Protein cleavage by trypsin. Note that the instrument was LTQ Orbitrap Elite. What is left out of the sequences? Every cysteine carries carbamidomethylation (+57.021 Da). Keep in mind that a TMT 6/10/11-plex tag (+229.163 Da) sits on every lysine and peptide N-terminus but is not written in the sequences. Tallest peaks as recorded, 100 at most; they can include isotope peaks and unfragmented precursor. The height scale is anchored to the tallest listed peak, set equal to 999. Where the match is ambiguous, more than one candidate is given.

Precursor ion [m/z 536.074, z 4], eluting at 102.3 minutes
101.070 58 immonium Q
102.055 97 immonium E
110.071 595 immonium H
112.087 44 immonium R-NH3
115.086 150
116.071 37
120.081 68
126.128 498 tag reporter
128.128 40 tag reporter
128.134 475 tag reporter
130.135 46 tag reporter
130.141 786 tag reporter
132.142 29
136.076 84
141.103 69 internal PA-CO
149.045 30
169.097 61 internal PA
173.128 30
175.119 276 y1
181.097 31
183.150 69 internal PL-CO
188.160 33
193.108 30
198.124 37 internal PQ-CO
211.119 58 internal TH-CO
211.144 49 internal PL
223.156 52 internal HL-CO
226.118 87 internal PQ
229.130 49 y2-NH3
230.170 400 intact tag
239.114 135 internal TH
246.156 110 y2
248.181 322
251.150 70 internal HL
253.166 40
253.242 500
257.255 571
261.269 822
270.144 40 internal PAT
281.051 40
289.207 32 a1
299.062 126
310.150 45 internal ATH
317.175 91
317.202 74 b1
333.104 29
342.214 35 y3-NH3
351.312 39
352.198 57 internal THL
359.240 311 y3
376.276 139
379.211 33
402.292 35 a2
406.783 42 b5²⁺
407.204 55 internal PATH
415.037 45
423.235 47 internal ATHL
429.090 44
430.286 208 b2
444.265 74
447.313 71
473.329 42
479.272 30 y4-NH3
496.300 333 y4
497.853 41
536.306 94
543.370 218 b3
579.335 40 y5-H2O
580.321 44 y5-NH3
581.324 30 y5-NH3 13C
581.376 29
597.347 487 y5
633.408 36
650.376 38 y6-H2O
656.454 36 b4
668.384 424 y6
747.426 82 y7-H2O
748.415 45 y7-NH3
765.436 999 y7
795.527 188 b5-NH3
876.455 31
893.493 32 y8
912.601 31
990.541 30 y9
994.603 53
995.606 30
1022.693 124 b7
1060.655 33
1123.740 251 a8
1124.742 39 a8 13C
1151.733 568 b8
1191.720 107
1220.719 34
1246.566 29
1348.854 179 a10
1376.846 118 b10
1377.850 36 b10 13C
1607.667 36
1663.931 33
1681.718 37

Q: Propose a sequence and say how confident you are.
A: {"SIIIRPLEPQPATHLAR": "high"}